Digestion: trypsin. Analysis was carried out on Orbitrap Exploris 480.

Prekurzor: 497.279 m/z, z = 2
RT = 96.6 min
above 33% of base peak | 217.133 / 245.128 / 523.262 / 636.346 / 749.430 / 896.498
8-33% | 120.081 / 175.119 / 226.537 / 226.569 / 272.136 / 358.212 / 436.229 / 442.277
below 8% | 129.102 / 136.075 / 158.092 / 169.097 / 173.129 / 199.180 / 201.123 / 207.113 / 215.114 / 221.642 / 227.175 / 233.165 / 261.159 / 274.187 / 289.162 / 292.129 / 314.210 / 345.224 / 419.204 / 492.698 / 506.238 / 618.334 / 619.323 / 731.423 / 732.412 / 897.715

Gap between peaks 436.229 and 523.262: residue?
The interval measures 87.033 and matches serine (S), residue mass 87.032.

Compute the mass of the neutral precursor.
The calculation (m/z − 1.00728) × 2 returns 992.543 Da.

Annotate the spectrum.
{"y1": 175.119, "y3": 289.162, "y4": 436.229, "y5": 523.262, "y6": 636.346, "y7": 749.430, "y8": 896.498, "b2": 245.128, "b3": 358.212, "y1-17": 158.092, "y2-17": 215.114, "y3-17": 272.136, "y4-17": 419.204, "y5-17": 506.238, "y6-18": 618.334, "y6-17": 619.323, "y7-18": 731.423, "a2": 217.133, "IS-28 internal": 173.129, "II-28 internal": 199.180, "IS internal": 201.123, "II internal": 227.175, "FI-28 internal": 233.165, "FI internal": 261.159, "SFG internal": 292.129, "IIS internal": 314.210, "immonium F": 120.081}

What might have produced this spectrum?
1. PFIISFGGR [99%]

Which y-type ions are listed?
y1, y3, y4, y5, y6, y7 and y8.

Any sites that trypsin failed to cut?
It has none.

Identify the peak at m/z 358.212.
m/z 358.212 is identified as b3, representing the first 3 residues (PFI), charge 1+.

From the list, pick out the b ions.
b2 and b3.